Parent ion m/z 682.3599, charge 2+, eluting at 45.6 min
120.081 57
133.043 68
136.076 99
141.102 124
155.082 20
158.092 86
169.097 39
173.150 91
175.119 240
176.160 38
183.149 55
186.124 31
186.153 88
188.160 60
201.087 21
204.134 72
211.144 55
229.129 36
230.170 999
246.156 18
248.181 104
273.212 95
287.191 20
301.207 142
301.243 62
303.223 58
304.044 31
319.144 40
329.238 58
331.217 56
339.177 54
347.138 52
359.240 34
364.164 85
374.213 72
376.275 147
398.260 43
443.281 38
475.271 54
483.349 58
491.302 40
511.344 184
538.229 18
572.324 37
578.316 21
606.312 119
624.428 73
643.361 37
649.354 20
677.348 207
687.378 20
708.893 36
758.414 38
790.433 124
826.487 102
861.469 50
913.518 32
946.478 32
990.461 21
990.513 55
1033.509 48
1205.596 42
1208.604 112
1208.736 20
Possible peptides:
- (tmt)-TSGMALAEQAR, probability 99%
Elemental formula: C53[13C]4H99N16[15N]O19S
Calculated mass: 1362.7128 Da
Mass error: -5.6 ppm
Explained intensity: 47%
Cleavages seen: 10 of 10
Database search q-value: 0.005
Source protein: Glycerate kinase (Glyctk, Q8QZY2)
Residues: 29-39
Species: Mus musculus
Cleavage: one end was not made by the enzyme
Order not shown by the fragments: none
Assigned peaks: 158.09 y(1)-NH3, 175.12 y(1), 229.13 y(2)-NH3, 230.17 tag ion, 246.16 y(2), 303.22 a(1), 331.22 b(1), 347.14 int(SGMA), 374.21 y(3), 475.27 b(3), 578.32 a(4), 606.31 b(4), 649.35 a(5), 677.35 b(5), 687.38 y(6), 758.41 y(7), 790.43 b(6), 861.47 b(7), 946.48 y(9), 990.51 b(8), 1033.51 y(10)

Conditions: The origin of the sample is Mus musculus. Recorded for this sample: material: liver. Digestion: trypsin. Data were collected on Q Exactive HF.